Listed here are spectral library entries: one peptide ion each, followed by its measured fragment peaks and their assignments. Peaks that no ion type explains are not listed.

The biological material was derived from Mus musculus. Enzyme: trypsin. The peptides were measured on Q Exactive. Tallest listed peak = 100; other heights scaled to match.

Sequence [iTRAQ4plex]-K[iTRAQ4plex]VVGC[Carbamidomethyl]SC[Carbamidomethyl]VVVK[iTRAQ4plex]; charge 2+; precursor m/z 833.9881
m/z: 133.043 rel: 8 ion: C(cam) immonium
m/z: 145.109 rel: 20 ion: cleaved tag
m/z: 232.111 rel: 6 ion: int(C[Carbamidomethyl]V-CO)
m/z: 260.106 rel: 5 ion: int(C[Carbamidomethyl]V)
m/z: 291.214 rel: 100 ion: y1
m/z: 347.138 rel: 6 ion: int(SC[Carbamidomethyl]V)
m/z: 372.271 rel: 5 ion: y2-H2O
m/z: 389.312 rel: 5 ion: a1
m/z: 390.283 rel: 66 ion: y2
m/z: 408.099 rel: 4 ion: int(C[Carbamidomethyl]SC[Carbamidomethyl])
m/z: 416.751 rel: 8 ion: b5^2+
m/z: 417.306 rel: 26 ion: b1
m/z: 446.208 rel: 6 ion: int(SC[Carbamidomethyl]VV)
m/z: 460.265 rel: 5 ion: b6^2+
m/z: 488.379 rel: 16 ion: a2
m/z: 489.351 rel: 19 ion: y3
m/z: 516.374 rel: 35 ion: b2
m/z: 531.276 rel: 5 ion: b7-H2O^2+
m/z: 540.280 rel: 12 ion: b7^2+
m/z: 587.449 rel: 10 ion: a3
m/z: 588.419 rel: 5 ion: y4
m/z: 589.815 rel: 5 ion: b8^2+
m/z: 615.442 rel: 27 ion: b3
m/z: 672.466 rel: 14 ion: b4
m/z: 748.443 rel: 4 ion: y5
m/z: 891.528 rel: 4 ion: a6
m/z: 901.517 rel: 12 ion: b6-H2O
m/z: 919.523 rel: 6 ion: b6
m/z: 1034.523 rel: 9 ion: y8-H2O
m/z: 1051.561 rel: 15 ion: a7
m/z: 1052.545 rel: 17 ion: y8
m/z: 1061.550 rel: 5 ion: b7-H2O
m/z: 1079.558 rel: 17 ion: b7
m/z: 1133.590 rel: 5 ion: y9-H2O
m/z: 1150.631 rel: 15 ion: a8
m/z: 1178.628 rel: 14 ion: b8
m/z: 1250.677 rel: 6 ion: y10
m/z: 1277.697 rel: 10 ion: b9
Confidence in the match: 99%

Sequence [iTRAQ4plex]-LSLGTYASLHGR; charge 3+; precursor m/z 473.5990
m/z: 110.072 rel: 31 ion: H immonium
m/z: 136.076 rel: 100 ion: Y immonium
m/z: 145.109 rel: 81 ion: cleaved tag
m/z: 158.093 rel: 11 ion: y1-NH3
m/z: 175.119 rel: 43 ion: y1
m/z: 185.104 rel: 17 ion: y3^2+
m/z: 232.141 rel: 18 ion: y2
m/z: 258.193 rel: 23 ion: b1
m/z: 345.226 rel: 41 ion: b2
m/z: 352.173 rel: 12 ion: y3-NH3
m/z: 369.199 rel: 30 ion: y3
m/z: 458.311 rel: 15 ion: b3
m/z: 482.284 rel: 16 ion: y4
m/z: 515.334 rel: 26 ion: b4
m/z: 569.316 rel: 38 ion: y5
m/z: 598.369 rel: 33 ion: b5-H2O
m/z: 616.380 rel: 17 ion: b5
m/z: 640.353 rel: 33 ion: y6
Confidence in the match: 99%

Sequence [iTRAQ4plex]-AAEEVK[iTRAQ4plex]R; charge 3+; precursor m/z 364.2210
m/z: 102.055 rel: 23 ion: E immonium
m/z: 112.087 rel: 10 ion: R-NH3 immonium
m/z: 145.108 rel: 31 ion: cleaved tag
m/z: 158.092 rel: 15 ion: y1-NH3
m/z: 173.092 rel: 12 ion: int(AE-CO)
m/z: 175.119 rel: 100 ion: y1
m/z: 188.150 rel: 11 ion: a1
m/z: 201.087 rel: 14 ion: int(AE)
m/z: 216.145 rel: 16 ion: b1
m/z: 259.092 rel: 8 ion: int(EE)
m/z: 259.188 rel: 6 ion: a2
m/z: 273.696 rel: 24 ion: y3^2+
m/z: 287.183 rel: 18 ion: b2
m/z: 330.129 rel: 9 ion: int(AEE)
m/z: 338.217 rel: 16 ion: y4^2+
m/z: 388.231 rel: 11 ion: a3
m/z: 402.738 rel: 14 ion: y5^2+
m/z: 416.226 rel: 39 ion: b3
m/z: 430.290 rel: 17 ion: y2-NH3
m/z: 438.257 rel: 35 ion: y6^2+
m/z: 447.315 rel: 8 ion: y2
m/z: 501.315 rel: 7 ion: int(EVK[iTRAQ4plex])
m/z: 517.273 rel: 11 ion: a4
m/z: 529.358 rel: 7 ion: y3-NH3
m/z: 545.269 rel: 34 ion: b4
m/z: 546.385 rel: 9 ion: y3
m/z: 658.402 rel: 6 ion: y4-NH3
m/z: 675.427 rel: 11 ion: y4
m/z: 786.458 rel: 5 ion: y5-H2O
m/z: 787.445 rel: 6 ion: y5-NH3
m/z: 804.469 rel: 15 ion: y5
m/z: 875.508 rel: 8 ion: y6
Confidence in the match: 99%

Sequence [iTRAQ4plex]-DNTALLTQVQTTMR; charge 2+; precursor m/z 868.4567
m/z: 145.108 rel: 30 ion: cleaved tag
m/z: 175.119 rel: 68 ion: y1
m/z: 260.136 rel: 59 ion: b1
m/z: 374.179 rel: 35 ion: b2
m/z: 447.232 rel: 23 ion: a3
m/z: 457.216 rel: 83 ion: b3-H2O
m/z: 475.227 rel: 42 ion: b3
m/z: 518.270 rel: 21 ion: a4
m/z: 528.254 rel: 35 ion: b4-H2O
m/z: 546.264 rel: 100 ion: b4
m/z: 636.314 rel: 19 ion: y5
m/z: 659.349 rel: 60 ion: b5
m/z: 735.381 rel: 22 ion: y6
m/z: 863.440 rel: 24 ion: y7
m/z: 964.488 rel: 77 ion: y8
m/z: 1077.569 rel: 70 ion: y9
m/z: 1190.657 rel: 66 ion: y10
m/z: 1261.693 rel: 38 ion: y11
m/z: 1476.789 rel: 20 ion: y13
Confidence in the match: 99%

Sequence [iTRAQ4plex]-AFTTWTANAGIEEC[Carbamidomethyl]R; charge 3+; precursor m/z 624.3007
m/z: 102.055 rel: 12 ion: E immonium
m/z: 120.081 rel: 17 ion: F immonium
m/z: 133.043 rel: 11 ion: C(cam) immonium
m/z: 145.108 rel: 22 ion: cleaved tag
m/z: 158.092 rel: 18 ion: y1-NH3
m/z: 159.092 rel: 54 ion: W immonium
m/z: 175.119 rel: 46 ion: y1
m/z: 318.123 rel: 17 ion: y2-NH3
m/z: 335.149 rel: 38 ion: y2
m/z: 363.215 rel: 13 ion: b2
m/z: 446.252 rel: 20 ion: b3-H2O
m/z: 464.191 rel: 24 ion: y3
m/z: 464.262 rel: 18 ion: b3
m/z: 547.300 rel: 44 ion: b4-H2O
m/z: 565.310 rel: 27 ion: b4
m/z: 593.235 rel: 58 ion: y4
m/z: 706.320 rel: 17 ion: y5
m/z: 723.393 rel: 13 ion: a5
m/z: 751.387 rel: 10 ion: b5
m/z: 763.340 rel: 100 ion: y6
m/z: 834.374 rel: 17 ion: y7
m/z: 834.434 rel: 23 ion: b6-H2O
m/z: 931.394 rel: 14 ion: y8-NH3
m/z: 948.422 rel: 40 ion: y8
m/z: 1002.438 rel: 9 ion: y9-NH3
m/z: 1019.451 rel: 14 ion: y9
Confidence in the match: 99%